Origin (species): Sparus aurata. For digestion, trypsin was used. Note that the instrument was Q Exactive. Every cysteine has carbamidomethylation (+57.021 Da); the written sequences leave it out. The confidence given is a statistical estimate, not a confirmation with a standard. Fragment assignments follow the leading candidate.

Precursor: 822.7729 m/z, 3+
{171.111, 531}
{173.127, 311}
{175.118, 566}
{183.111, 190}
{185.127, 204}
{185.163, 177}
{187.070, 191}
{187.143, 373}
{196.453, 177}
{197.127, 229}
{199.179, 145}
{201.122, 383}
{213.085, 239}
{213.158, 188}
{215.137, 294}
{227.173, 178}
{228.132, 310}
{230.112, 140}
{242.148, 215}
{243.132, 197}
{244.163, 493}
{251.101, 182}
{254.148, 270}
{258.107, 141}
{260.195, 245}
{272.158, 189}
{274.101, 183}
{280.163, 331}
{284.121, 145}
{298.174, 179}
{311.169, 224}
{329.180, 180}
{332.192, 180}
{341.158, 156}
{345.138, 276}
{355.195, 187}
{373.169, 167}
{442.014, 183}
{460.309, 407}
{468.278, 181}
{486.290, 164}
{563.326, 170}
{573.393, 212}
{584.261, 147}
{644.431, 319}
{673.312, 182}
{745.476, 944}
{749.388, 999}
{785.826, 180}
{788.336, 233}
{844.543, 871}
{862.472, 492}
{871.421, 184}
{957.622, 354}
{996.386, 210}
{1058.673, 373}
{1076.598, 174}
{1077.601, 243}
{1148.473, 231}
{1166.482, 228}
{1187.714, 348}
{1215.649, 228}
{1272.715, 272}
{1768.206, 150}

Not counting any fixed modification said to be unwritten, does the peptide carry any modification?
No, none.

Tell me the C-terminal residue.
Lysine, i.e. K.

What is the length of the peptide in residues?
Its length is 25 residues.

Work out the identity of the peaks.
y2 +IK = 260.195 | y3++ +L = 187.143 | y4 +S = 460.309 | y5 +I = 573.393 | y6 +A = 644.431 | y7 +T = 745.476 | y8 +V = 844.543 | y9 +L = 957.622 | y10 +T = 1058.673 | y11 +E = 1187.714 | b2 +AV = 171.111 | b4 +SD = 373.169 | b8 = 673.312 | b9 +D = 788.336 | b13 = 1166.482 | b7-H2O = 584.261 | b13-H2O = 1148.473 | int ASA = 230.112 | int SAI-H2O = 254.148 | int AAD = 258.107 | int SAI = 272.158 | int SDA = 274.101 | int GSAI = 329.180 | int DASA = 345.138

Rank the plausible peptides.
AVSDASAADYGSAIETLVTAISLIK
Certainty: 99%

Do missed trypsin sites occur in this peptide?
It has none.